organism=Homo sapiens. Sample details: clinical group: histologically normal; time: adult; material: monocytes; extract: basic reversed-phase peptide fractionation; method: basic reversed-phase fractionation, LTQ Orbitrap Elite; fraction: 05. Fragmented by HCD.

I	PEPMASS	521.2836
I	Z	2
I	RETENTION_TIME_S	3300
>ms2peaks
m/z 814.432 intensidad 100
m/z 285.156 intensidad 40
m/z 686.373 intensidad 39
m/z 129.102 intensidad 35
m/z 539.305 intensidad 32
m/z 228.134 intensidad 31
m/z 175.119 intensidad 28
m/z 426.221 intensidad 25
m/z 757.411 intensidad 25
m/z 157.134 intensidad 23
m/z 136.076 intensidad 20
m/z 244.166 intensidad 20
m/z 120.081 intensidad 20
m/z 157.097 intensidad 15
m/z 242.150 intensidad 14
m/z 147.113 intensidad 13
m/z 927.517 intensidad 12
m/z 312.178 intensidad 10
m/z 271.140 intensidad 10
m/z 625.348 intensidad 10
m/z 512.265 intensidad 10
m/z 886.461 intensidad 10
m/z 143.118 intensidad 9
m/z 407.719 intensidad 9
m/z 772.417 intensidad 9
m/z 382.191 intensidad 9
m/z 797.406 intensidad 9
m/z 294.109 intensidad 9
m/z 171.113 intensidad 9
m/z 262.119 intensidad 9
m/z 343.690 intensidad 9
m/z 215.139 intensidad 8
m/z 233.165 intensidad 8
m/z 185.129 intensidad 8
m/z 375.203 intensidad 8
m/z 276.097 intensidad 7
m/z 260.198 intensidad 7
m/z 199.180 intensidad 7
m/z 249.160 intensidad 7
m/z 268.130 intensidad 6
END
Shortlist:
1. [Carbamyl]-ALGAFLNHR	0.99
PTMs: carbamylation on the N-terminus | Chemical formula: C46H72N16O12 | Explained intensity: 64% | Cleavages seen: 8 of 8 | Protein: Mitochondrial import receptor subunit TOM40 homolog (TOMM40, O96008) | Residues: 340-348 | Organism: Homo sapiens
Fragment matches: y7 at 814.432, b3 at 285.156, y5 at 686.373, y4 at 539.305, b2 at 228.134, y1 at 175.119, y3 at 426.221, y6 at 757.411, F immonium at 120.081, int LGA at 242.150, y8 at 927.517, y2 at 312.178, int FLNH at 512.265, int LG-CO at 143.118, y7++ at 407.719, y7-NH3 at 797.406, int LG at 171.113, y5++ at 343.690, int FLN at 375.203